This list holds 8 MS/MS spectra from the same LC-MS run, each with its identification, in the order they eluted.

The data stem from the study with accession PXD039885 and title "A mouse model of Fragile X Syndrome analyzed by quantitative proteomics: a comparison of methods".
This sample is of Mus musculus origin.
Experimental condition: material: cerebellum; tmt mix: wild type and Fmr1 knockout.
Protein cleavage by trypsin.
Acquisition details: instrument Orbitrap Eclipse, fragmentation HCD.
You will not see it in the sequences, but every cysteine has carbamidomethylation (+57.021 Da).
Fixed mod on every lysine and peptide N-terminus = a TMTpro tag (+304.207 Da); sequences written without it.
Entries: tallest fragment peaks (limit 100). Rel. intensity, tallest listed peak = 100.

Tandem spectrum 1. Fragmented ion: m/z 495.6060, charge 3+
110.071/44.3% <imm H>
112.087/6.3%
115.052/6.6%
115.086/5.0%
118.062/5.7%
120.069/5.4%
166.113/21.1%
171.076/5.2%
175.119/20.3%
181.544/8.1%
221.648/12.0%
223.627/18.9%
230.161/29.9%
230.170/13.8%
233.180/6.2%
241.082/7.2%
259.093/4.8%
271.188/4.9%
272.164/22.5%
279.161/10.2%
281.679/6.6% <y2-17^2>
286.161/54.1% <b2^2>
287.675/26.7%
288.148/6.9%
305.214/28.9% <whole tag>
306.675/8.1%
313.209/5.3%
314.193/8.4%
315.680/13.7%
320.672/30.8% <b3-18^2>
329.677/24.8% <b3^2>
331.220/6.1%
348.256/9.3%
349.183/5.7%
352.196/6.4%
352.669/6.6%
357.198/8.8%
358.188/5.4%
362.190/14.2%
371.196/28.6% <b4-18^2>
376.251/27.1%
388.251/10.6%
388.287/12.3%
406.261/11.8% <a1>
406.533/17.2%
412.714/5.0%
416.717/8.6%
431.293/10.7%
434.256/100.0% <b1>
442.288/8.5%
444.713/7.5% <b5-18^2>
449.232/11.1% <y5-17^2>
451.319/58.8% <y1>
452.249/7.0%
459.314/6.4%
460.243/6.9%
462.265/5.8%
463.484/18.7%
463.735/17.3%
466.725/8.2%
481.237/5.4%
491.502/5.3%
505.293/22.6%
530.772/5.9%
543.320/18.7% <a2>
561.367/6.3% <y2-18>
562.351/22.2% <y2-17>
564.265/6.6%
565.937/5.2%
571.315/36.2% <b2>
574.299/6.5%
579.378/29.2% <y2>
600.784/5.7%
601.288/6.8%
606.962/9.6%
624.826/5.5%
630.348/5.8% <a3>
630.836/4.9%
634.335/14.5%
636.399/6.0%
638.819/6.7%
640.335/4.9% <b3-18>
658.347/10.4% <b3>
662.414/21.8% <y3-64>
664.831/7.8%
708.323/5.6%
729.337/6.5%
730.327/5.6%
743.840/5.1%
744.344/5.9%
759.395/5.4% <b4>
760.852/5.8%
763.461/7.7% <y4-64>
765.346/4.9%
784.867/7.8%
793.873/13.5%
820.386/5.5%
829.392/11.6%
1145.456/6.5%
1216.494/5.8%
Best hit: EHSTM[+15.9949]QK - 95%
PTMs: oxidation on M5; Precursor mass error: +0.8 ppm; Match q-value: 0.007

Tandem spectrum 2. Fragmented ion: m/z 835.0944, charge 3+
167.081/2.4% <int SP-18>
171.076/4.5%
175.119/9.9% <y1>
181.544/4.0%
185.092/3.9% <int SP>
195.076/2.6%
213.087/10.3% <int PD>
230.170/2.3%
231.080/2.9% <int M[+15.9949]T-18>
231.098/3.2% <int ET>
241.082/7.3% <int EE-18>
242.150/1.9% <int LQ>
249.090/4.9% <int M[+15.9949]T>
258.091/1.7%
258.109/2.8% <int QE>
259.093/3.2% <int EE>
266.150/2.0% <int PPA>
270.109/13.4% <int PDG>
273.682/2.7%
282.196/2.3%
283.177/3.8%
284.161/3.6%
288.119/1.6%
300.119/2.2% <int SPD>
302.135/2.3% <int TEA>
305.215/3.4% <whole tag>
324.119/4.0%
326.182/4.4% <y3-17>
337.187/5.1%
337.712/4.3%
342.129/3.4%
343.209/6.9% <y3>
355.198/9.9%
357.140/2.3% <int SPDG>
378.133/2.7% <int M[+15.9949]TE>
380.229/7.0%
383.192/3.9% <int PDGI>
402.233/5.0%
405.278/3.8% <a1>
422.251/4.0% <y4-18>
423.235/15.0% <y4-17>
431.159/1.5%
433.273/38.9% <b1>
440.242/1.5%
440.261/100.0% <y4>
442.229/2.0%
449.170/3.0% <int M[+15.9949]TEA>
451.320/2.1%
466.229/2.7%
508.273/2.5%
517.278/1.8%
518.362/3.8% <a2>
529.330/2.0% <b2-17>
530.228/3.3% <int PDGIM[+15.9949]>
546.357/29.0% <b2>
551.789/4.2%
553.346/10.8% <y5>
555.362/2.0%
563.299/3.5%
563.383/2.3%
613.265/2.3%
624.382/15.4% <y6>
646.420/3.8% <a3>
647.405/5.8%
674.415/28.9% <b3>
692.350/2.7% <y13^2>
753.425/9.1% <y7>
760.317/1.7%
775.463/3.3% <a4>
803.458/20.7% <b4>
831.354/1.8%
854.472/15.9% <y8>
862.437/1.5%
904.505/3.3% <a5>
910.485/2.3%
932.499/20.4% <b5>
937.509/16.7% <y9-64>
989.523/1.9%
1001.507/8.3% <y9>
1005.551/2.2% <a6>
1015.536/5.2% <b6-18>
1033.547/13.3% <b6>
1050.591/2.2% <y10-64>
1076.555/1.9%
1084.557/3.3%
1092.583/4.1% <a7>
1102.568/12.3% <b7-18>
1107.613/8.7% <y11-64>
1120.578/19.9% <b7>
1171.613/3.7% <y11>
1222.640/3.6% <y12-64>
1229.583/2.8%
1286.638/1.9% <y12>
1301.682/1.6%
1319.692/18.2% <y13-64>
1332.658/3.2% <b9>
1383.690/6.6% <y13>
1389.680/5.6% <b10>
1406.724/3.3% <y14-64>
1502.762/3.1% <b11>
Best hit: QLQEETSPDGIM[+15.9949]TEALPPAR - 99%
PTMs: oxidation on M12; Precursor mass error: +0.7 ppm; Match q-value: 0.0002

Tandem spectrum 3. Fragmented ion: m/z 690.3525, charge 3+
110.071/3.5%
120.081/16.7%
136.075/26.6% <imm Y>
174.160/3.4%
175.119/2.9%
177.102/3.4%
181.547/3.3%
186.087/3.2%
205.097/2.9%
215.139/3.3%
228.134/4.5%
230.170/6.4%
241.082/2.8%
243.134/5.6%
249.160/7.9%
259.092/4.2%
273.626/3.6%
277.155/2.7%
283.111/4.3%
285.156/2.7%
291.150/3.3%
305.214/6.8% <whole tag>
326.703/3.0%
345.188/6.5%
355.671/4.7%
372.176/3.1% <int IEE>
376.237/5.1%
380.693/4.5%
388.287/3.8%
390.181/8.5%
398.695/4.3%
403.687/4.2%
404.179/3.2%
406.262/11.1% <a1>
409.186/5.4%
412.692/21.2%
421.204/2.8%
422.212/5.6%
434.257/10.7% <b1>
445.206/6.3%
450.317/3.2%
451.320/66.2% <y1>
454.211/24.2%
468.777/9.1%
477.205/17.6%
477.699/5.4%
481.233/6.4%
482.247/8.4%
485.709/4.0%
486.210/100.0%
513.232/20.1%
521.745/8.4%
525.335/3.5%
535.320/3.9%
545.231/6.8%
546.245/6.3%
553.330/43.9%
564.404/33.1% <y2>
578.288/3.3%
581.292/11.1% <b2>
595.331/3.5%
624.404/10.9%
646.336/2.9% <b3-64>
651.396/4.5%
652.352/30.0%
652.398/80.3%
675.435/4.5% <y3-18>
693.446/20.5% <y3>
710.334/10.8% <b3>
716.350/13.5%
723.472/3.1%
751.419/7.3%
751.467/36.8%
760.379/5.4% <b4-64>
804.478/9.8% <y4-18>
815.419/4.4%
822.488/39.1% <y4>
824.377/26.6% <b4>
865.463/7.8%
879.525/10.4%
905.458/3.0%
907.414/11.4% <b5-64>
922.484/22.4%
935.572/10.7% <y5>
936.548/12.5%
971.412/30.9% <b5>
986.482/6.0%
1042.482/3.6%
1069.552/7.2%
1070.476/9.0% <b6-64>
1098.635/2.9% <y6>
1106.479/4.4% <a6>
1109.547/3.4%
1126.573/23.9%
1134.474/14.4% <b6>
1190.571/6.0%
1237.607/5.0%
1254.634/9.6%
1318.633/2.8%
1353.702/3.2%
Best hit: EM[+15.9949]ENM[+15.9949]YIEELK - 99%
PTMs: oxidation on M2 and oxidation on M5; Precursor mass error: +0.1 ppm; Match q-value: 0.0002

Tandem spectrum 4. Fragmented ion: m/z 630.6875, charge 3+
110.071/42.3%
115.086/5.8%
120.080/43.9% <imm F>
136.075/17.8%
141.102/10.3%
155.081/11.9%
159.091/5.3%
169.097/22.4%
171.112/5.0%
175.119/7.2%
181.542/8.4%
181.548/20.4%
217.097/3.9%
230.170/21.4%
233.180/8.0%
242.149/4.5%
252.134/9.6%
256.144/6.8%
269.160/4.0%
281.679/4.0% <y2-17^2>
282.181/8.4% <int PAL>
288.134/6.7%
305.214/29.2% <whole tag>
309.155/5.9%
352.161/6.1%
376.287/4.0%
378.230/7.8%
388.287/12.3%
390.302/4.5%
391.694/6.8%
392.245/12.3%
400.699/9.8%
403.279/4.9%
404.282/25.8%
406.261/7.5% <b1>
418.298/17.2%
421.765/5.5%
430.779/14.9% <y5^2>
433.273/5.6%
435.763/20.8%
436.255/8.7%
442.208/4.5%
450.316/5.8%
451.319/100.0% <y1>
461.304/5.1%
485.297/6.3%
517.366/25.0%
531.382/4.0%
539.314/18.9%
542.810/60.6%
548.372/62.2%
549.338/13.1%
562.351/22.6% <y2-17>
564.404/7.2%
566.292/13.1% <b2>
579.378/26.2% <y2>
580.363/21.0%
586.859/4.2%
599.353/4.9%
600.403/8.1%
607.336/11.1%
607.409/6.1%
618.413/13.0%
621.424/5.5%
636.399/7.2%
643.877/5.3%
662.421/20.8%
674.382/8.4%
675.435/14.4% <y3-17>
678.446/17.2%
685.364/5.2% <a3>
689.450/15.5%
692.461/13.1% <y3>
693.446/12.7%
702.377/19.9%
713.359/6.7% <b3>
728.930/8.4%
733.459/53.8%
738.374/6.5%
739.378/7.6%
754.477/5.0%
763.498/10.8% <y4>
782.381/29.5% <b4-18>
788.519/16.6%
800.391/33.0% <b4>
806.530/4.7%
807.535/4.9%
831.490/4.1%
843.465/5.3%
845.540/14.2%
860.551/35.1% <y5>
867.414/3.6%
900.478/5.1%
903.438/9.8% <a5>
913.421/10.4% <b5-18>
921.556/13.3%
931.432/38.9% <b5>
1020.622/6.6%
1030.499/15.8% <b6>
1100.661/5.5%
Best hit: TCFSMVPALQK - 99%
PTMs: only the fixed ones; Precursor mass error: +0.4 ppm; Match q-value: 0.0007

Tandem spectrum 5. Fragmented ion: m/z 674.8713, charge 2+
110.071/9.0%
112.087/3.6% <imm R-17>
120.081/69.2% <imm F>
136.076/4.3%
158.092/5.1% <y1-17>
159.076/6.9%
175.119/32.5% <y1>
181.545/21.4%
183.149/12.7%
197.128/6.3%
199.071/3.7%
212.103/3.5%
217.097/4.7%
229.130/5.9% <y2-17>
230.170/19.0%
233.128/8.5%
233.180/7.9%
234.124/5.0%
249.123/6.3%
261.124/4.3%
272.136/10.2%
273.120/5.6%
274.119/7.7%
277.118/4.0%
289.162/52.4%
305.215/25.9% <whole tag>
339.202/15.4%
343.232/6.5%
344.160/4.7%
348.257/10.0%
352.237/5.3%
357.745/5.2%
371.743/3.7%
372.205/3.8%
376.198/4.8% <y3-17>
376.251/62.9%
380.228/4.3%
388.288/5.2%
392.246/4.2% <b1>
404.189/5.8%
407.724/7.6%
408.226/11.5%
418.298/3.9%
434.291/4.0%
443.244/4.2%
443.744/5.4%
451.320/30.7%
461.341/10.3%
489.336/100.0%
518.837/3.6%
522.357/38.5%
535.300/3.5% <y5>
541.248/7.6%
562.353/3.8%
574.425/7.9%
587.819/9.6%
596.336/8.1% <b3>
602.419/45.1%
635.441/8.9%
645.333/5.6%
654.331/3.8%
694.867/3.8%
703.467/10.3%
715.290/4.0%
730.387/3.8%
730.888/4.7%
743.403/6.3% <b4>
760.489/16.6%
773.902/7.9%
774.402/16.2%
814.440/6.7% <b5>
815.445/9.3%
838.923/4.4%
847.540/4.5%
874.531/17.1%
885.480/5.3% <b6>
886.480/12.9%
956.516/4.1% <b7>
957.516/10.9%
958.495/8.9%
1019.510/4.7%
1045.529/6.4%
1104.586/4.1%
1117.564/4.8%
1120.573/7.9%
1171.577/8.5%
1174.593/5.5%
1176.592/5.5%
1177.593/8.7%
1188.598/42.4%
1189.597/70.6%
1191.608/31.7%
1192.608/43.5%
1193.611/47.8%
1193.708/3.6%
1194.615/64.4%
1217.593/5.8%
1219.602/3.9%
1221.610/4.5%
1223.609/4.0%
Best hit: SGFFAAAFAR - 90%
PTMs: only the fixed ones; Precursor mass error: +1.5 ppm; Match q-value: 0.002

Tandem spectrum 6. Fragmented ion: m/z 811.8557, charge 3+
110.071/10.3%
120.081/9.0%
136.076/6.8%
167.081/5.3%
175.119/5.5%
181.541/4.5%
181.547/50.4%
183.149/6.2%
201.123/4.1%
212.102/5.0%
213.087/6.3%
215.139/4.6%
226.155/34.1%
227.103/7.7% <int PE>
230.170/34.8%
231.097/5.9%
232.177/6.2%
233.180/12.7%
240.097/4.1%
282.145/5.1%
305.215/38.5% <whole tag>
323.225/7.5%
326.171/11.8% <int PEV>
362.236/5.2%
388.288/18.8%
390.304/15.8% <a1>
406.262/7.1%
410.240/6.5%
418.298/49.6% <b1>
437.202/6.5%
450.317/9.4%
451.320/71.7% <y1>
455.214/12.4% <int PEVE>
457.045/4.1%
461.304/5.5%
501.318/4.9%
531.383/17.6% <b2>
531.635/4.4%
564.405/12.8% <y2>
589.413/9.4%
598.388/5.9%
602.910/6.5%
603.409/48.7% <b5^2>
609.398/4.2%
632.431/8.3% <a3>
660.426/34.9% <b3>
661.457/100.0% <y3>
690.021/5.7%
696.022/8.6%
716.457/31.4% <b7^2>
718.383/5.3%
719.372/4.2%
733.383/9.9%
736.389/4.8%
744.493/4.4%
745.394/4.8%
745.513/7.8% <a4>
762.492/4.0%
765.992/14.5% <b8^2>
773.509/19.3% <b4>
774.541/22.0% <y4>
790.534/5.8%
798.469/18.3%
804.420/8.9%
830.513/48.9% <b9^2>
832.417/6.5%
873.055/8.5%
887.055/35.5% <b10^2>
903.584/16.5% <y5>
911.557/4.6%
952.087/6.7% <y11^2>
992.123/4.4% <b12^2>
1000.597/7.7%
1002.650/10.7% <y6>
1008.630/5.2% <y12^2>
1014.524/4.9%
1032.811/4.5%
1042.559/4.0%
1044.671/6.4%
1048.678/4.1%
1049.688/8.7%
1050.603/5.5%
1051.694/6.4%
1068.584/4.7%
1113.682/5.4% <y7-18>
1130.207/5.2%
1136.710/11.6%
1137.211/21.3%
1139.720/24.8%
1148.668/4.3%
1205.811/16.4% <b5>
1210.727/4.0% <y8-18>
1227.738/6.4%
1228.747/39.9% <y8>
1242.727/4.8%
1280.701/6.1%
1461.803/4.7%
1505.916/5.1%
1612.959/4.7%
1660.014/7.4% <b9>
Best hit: LLEIKPEVELPLK - 99%
PTMs: only the fixed ones; Precursor mass error: +0.5 ppm; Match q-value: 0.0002

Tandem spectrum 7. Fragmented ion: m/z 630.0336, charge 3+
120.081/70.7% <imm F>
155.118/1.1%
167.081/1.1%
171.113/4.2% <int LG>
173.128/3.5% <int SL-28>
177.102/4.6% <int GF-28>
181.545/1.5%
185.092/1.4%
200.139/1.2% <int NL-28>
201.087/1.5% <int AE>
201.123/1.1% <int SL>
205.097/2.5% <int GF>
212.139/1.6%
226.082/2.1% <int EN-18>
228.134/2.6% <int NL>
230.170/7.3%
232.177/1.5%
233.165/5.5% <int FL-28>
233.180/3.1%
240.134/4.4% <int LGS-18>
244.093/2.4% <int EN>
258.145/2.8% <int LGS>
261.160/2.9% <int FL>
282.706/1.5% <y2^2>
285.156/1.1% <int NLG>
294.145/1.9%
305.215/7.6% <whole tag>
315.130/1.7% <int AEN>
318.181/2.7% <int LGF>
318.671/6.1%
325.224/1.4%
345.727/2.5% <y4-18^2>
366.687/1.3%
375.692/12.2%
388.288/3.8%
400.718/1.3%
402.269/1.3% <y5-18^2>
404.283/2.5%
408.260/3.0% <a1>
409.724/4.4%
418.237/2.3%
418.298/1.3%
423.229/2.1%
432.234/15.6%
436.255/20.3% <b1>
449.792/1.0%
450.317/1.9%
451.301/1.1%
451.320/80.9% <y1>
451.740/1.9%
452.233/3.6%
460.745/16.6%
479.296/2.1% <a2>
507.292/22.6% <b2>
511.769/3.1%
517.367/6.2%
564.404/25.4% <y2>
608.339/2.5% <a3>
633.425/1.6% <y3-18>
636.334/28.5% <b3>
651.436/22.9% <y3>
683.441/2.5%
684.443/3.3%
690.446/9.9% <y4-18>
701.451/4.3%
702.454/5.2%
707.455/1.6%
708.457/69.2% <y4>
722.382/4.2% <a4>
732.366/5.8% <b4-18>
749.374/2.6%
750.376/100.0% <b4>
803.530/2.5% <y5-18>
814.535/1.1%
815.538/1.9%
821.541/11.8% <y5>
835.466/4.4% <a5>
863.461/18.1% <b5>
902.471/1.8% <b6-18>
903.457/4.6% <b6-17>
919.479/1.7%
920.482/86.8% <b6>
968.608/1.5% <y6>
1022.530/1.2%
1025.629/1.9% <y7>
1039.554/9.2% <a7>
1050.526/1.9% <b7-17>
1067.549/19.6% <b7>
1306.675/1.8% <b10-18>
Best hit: MAENLGFLGSLK - 99%
PTMs: only the fixed ones; Precursor mass error: +0.2 ppm; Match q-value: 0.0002

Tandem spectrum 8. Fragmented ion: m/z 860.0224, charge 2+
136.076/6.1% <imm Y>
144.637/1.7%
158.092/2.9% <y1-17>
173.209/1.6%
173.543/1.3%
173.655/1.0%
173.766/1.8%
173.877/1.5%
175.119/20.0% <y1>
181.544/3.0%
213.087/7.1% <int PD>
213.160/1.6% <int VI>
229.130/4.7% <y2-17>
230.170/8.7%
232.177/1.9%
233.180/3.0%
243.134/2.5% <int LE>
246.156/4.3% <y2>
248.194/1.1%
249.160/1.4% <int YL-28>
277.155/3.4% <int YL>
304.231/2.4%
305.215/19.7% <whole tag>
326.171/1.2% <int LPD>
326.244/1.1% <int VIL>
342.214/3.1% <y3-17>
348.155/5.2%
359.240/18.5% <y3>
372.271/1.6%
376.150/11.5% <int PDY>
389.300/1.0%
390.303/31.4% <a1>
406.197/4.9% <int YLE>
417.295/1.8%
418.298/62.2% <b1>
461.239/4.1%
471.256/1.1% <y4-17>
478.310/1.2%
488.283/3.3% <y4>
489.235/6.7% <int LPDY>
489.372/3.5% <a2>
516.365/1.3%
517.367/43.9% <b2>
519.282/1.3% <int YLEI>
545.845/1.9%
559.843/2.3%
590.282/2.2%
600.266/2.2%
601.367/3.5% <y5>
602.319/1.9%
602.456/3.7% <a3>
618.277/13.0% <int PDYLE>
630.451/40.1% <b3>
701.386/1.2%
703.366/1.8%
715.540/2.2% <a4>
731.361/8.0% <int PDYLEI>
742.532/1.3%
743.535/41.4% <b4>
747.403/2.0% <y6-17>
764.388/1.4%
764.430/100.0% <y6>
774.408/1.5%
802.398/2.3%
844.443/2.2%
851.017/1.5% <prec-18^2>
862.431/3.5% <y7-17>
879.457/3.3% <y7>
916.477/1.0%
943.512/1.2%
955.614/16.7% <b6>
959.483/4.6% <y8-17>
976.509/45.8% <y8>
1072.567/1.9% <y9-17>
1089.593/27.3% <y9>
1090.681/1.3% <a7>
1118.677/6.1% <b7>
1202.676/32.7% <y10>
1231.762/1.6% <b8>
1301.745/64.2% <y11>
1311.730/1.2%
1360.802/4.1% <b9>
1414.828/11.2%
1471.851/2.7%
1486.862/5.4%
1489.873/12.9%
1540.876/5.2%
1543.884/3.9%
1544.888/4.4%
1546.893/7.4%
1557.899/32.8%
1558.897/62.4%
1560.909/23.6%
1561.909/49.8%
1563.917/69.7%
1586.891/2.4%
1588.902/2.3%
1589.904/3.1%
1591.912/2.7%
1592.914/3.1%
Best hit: IVILPDYLEIAR - 99%
PTMs: only the fixed ones; Precursor mass error: -0.0 ppm; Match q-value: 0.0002